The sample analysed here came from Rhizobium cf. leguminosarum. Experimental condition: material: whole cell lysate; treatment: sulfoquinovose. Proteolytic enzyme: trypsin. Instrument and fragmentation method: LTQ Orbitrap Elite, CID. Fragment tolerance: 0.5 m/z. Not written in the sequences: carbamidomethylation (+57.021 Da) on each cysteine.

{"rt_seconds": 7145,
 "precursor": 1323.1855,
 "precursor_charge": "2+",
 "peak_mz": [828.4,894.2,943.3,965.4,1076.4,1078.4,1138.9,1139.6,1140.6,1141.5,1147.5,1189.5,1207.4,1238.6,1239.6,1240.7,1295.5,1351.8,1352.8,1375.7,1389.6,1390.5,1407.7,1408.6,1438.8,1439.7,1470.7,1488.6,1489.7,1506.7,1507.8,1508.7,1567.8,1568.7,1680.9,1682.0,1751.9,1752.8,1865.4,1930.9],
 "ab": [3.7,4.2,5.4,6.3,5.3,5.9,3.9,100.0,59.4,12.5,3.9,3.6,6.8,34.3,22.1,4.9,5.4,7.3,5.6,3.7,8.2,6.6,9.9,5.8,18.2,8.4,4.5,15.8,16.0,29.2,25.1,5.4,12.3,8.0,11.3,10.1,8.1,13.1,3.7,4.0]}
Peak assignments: y8 828.4, y11 1139.6, y12 1238.6, y13 1351.8, y14 1438.8, y15 1567.8, y16 1680.9, y17 1751.9, b9 894.2, b10 965.4, b11 1078.4, b12 1207.4, b14 1407.7, b15 1506.7, b19 1930.9, b12-H2O 1189.5, b14-H2O 1389.6, b15-H2O 1488.6, y11 13C 1140.6, y12 13C 1239.6, y13 13C 1352.8, b14-H2O 13C 1390.5, b14 13C 1408.6, y14 13C 1439.7, b15 13C 1507.8, y15 13C 1568.7, y16 13C 1682.0
Candidate peptides:
#1 SGSYEDAALALESLVPVDILGLAEGR (0.90)
Modified residues: none; Chemical formula: C116H189N29O41; Precursor error: -1.2 ppm; Intensity explained: 83%; Backbone bonds with an ion: 9 of 25; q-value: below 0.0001; Neutral mass: 2644.356 Da; Order not shown by the fragments: S1-L9, P16-D18, L20-R26